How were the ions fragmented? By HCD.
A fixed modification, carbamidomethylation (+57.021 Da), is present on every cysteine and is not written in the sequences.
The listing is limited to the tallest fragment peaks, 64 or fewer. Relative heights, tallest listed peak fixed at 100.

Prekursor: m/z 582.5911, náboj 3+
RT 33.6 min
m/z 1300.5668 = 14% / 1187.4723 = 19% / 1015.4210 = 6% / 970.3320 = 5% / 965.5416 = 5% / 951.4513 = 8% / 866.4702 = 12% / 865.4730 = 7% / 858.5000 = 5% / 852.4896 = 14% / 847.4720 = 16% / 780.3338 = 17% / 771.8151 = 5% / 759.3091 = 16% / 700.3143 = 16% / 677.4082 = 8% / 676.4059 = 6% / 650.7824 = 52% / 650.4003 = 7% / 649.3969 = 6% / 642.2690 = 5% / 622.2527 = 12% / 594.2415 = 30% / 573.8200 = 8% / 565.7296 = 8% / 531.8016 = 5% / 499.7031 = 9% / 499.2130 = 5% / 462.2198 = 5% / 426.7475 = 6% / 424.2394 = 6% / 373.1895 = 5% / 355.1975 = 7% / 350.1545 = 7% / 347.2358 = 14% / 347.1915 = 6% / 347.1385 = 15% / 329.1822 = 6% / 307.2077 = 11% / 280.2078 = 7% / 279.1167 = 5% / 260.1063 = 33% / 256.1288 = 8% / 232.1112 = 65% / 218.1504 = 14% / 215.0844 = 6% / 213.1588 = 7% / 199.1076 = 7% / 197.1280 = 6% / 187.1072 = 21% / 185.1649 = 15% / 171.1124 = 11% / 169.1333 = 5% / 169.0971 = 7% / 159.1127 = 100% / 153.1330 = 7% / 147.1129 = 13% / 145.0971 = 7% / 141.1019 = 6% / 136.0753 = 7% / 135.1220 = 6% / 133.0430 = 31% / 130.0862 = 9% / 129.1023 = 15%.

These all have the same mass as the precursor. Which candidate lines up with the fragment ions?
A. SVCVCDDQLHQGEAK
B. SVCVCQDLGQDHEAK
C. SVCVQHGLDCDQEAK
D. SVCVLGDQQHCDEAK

D, i.e. SVCVLGDQQHCDEAK. Compare the matched b and y ions: 9 for A, 9 for B, 9 for C and 16 for D.

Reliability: almost certain
Matched peaks:
129.1023  y1-H2O
130.0862  y1-NH3
133.0430  immonium C(cam)
147.1129  y1
159.1127  a2
169.0971  b2-H2O
171.1124  internal LG
185.1649  internal VL-CO
187.1072  b2
213.1588  internal VL
218.1504  y2
232.1112  internal VC-CO
260.1063  internal VC
329.1822  y3-H2O
347.1385  b3
347.1915  y3
373.1895  internal CVL
462.2198  y4
499.2130  y8-H2O^2+
499.7031  y8-NH3^2+
565.7296  y9^2+
594.2415  y10^2+
622.2527  y5
642.2690  y11-NH3^2+
650.7824  y11^2+
700.3143  y12^2+
759.3091  y6
771.8151  y13-NH3^2+
780.3338  y13^2+
1015.4210  y8
1187.4723  y10
1300.5668  y11